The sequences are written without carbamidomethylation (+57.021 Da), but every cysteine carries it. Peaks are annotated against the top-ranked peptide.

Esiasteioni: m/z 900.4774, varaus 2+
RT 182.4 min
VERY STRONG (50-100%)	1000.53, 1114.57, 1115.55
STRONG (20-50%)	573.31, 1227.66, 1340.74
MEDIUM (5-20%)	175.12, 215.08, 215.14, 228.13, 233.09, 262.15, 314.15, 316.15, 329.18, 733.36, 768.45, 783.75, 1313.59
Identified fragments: {"y1 +R": 175.12, "y6": 733.36, "y9 +PVA": 1000.53, "y10 +N": 1114.57, "y11 +I": 1227.66, "y12 +L": 1340.74, "b2 +MT": 233.09, "b5 +VQL": 573.31, "b2-H2O": 215.08, "b3-H2O": 314.15, "int VQ": 228.13, "int TVQ": 329.18}
Rank 1: MTVQLINPVAIEQGMR (90%)
Mods: none; Formula: C77H134N22O23S2; Monoisotopic mass: 1798.9434 Da; Matched intensity: 69%; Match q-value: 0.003; Measured neutral mass: 1798.940 Da

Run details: Conditions of this sample: organism: Trichodesmium; material: colonies of mixed morphology; setting: open ocean surface, subtropical Atlantic; extract: SDS protein extract, tryptic digest. The protein sample was treated with trypsin for digestion. MS instrument: Q Exactive HF.